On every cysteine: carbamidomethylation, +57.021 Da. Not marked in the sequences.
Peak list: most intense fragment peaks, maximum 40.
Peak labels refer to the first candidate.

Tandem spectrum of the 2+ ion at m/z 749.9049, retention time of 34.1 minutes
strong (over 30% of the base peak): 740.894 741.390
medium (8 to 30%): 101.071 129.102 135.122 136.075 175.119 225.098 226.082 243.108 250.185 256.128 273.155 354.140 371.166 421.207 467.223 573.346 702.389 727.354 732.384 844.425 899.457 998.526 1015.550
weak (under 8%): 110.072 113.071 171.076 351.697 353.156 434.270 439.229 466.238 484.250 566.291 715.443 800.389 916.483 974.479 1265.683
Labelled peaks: a1 = 101.071, y1 = 175.119, b2-18 = 225.098, b2-17 = 226.082, b2 = 243.108, b3-18 = 353.156, b3-17 = 354.140, b3 = 371.166, b4-18 = 466.238, b4-17 = 467.223, b4 = 484.250, b5-17 = 566.291, y4 = 573.346, y5 = 702.389, parent-18^2+ = 740.894, parent-17^2+ = 741.390, y6-17 = 800.389, y7-17 = 899.457, y7 = 916.483, y8-17 = 998.526, y8 = 1015.550
Possible sequences:
1) QNQIVVDEIRER | 99%
Modified residues: none; Molecular formula: C62H107N21O22; Mass error: +3.5 ppm; Share of listed intensity explained: 66%; Backbone bonds with an ion: 7 of 11; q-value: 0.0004; Protein's organism: Mus musculus; Precursor neutral mass: 1497.795 Da; Residues whose order the peaks leave open: Q1-N2, V6-D7, I9-E11

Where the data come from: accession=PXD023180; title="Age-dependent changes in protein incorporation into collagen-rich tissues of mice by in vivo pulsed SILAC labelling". The sample comes from Mus musculus. Sample conditions: treatment: pulsed SILAC heavy lysine diet. The sample was digested using trypsin. Frag. method: HCD.